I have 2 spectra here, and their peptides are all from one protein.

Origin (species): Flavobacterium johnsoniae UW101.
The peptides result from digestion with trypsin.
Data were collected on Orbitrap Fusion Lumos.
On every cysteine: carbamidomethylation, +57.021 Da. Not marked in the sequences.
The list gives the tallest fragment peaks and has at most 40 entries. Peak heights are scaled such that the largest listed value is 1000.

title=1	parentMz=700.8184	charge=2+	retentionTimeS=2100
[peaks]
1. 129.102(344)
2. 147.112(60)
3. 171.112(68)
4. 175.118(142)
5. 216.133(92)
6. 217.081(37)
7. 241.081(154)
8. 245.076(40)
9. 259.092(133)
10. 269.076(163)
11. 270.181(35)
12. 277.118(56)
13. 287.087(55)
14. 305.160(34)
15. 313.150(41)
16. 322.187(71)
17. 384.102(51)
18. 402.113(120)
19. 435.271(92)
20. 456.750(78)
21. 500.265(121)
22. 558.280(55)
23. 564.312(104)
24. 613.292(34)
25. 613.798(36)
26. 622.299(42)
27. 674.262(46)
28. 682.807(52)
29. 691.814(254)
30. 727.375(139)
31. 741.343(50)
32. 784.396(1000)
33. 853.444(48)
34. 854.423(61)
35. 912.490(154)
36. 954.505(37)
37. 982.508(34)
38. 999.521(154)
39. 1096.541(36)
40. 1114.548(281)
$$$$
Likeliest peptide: [Acetyl]-DEDSKGYEIFR
Estimated confidence: probable, 90%
Explained peaks:
y6: 784.396
y9: 1114.548
p-H2O^2+: 691.814
b2-H2O: 269.076
y7: 912.490
y8: 999.521
y1: 175.118
y5: 727.375
a2: 259.092
y8^2+: 500.265
b3: 402.113
y4: 564.312
y3: 435.271
int SK: 216.133
y7^2+: 456.750
y2: 322.187
b2: 287.087
b3-H2O: 384.102
b6: 674.262
y10^2+: 622.299
int ED: 245.076
int ED-CO: 217.081
y9-H2O: 1096.541
y10-H2O^2+ iso1: 613.798
y2-NH3: 305.160
y10-H2O^2+: 613.292

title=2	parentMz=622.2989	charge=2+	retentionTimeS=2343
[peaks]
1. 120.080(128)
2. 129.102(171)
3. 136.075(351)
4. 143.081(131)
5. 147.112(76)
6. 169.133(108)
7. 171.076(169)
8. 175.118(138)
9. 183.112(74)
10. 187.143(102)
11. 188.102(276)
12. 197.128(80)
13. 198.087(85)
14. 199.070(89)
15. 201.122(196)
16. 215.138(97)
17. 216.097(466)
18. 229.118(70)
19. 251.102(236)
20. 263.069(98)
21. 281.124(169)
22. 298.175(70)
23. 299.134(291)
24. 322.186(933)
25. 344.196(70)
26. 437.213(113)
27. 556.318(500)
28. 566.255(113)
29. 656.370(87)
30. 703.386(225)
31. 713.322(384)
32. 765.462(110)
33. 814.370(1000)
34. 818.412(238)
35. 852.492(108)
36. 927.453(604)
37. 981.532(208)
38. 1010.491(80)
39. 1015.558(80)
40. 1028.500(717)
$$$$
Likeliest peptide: NTTLTFEDFR
Estimated confidence: confident, 99%
Explained peaks:
y6: 814.370
y2: 322.186
y8: 1028.500
y7: 927.453
b2: 216.097
y5: 713.322
b3-H2O: 299.134
a2: 188.102
y1: 175.118
F immonium: 120.080
y4: 566.255
y3: 437.213
int TL-CO: 187.143
int TL: 215.138
b2-NH3: 199.070
b2-H2O: 198.087
int TL-H2O: 197.128
y8-H2O: 1010.491

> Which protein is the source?
3-methyl-2-oxobutanoate dehydrogenase (2-methylpropanoyl-transferring) (Fjoh_4512, A5FBA2).

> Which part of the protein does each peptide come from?
NTTLTFEDFR (7-16), DEDSKGYEIFR (243-253).

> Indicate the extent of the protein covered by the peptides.
21 out of 804 residues (3%).